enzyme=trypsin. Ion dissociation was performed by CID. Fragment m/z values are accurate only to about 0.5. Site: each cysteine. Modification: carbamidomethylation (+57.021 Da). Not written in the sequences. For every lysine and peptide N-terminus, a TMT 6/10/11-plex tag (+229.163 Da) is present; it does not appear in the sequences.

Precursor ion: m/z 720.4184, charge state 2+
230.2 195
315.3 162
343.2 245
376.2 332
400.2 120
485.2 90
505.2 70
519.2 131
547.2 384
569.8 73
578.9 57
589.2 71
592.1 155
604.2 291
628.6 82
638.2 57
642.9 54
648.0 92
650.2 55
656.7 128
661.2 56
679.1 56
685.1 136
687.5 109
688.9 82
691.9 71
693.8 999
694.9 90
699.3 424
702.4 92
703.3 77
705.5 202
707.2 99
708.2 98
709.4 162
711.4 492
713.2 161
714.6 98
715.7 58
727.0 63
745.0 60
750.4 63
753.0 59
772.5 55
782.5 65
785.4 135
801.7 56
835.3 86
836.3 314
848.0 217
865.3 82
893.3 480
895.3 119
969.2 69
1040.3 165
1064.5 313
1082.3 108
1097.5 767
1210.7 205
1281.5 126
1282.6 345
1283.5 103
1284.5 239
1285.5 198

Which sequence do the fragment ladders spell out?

Converting the precursor at m/z 720.4184 (2+) to neutral mass gives 1438.822 Da.

y series, C-terminal residue first, counted from water plus a proton (19.018):
y1 376.2: +357.2 = K(+229.16)
y2 505.2: +129.0 = E
y3 592.1: +86.9 = S
y5 836.3: +244.2 = a gap that fits D + E, or F + P, or L/I + M, or M(+15.99) + P (order open)
y6 893.3: +57.0 = G
y7 1040.3: +147.0 = F
y8 1097.5: +57.2 = G
Delta mass, final y ion to intact peptide (MH+): 342.3 = L/I with the terminal +229.16

Reading the b ions from the N-terminus, with a proton (1.007) as the start:
b1 343.2: +342.2 = L/I with the terminal +229.16
b2 400.2: +57.0 = G
b3 547.2: +147.0 = F
b4 604.2: +57.0 = G
b? 1064.5: +460.3 = a stretch that the mass alone does not identify
MH+ less water exceeds the last b ion by 357.3, corresponding to K(+229.16)

So far the sequence reads LGFG[gap 244.2]SEK, with masses in place of the unread parts. Leu and Ile weigh the same, so both are written L.

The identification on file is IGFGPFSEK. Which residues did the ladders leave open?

The gap of 244.2 is PF, calculated 244.121.
Total: 1438.823 Da calculated, 1438.822 Da from the precursor.

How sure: almost certain, 99%
Fragment annotation: 376.2 (y1), 505.2 (y2), 592.1 (y3), 836.3 (y5), 893.3 (y6), 1040.3 (y7), 1097.5 (y8), 343.2 (b1), 400.2 (b2), 547.2 (b3), 604.2 (b4), 1064.5 (b8), 519.2 (a3), 711.4 (precursor-H2O++)